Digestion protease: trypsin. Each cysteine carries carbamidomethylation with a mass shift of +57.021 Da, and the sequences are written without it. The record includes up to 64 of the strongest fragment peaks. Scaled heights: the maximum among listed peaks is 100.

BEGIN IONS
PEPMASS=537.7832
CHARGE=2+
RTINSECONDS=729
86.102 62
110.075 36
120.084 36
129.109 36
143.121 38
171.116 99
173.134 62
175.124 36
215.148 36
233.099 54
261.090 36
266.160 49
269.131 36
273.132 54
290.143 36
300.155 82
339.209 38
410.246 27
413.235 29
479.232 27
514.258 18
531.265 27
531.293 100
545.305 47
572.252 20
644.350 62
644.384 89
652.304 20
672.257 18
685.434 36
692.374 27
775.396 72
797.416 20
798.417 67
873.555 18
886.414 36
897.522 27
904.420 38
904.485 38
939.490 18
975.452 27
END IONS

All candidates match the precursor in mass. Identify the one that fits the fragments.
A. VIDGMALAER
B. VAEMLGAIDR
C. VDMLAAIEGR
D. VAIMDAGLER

B: VAEMLGAIDR. b and y ions with a match: 1 for A, 8 for B, 2 for C and 4 for D.

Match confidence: 99%
Peaks accounted for: 143.12 -> a2, 171.12 -> b2, 175.12 -> y1, 266.16 -> y5 2+, 273.13 -> y2-NH3, 290.14 -> y2, 300.16 -> b3, 479.23 -> y9-H2O 2+, 514.26 -> y5-NH3, 531.29 -> y5, 644.38 -> y6, 775.40 -> y7, 886.41 -> y8-H2O, 904.49 -> y8